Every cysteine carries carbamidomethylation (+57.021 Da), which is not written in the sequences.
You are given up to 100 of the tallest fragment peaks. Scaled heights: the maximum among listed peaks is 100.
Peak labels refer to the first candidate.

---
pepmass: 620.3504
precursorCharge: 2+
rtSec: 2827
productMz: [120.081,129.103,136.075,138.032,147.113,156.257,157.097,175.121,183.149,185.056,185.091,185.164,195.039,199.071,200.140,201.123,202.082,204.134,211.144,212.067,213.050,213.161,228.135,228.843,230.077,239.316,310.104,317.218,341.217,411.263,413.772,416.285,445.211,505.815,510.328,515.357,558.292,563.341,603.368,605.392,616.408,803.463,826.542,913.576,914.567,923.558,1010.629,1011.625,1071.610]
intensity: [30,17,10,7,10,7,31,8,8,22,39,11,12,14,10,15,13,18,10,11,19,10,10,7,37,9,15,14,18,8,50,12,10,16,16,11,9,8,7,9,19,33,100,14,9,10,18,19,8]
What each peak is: y1-H2O 129.103 | y1 147.113 | PS-CO internal 157.097 | PL-CO internal 183.149 | PS internal 185.091 | VL-CO internal 185.164 | TV internal 201.123 | a2 202.082 | y2 204.134 | PL internal 211.144 | b2-H2O 212.067 | b2-NH3 213.050 | VL internal 213.161 | b2 230.077 | b3-NH3 310.104 | y3 317.218 | PLTV internal 411.263 | y8 2+ 413.772 | y4 416.285 | y10 2+ 505.815 | PLTVV internal 510.328 | y5 515.357 | y6 616.408 | y8 826.542 | y9 913.576 | y10 1010.629 | y10 iso1 1011.625
Call: DNPSPLTVVLGK
Confidence: high, 99%
Elemental formula: C55H94N14O18 | Theoretical neutral mass: 1238.6871 Da | Precursor error: -0.6 ppm | Backbone bonds with an ion: 9 of 11 | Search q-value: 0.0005 | Organism: Escherichia coli | Observed mass: 1238.686 Da

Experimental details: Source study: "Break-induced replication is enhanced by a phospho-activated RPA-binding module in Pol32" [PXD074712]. Organisms in this study: Escherichia coli and Saccharomyces cerevisiae. Experimental condition: material: recombinant Trx-Pol32 RBM (aa 248-264) fusion protein expressed in E. coli; treatment: in vitro kinase reaction with TAP-tagged Cdc7. The proteins underwent trypsin digestion. Acquired on Orbitrap Exploris 480 with HCD.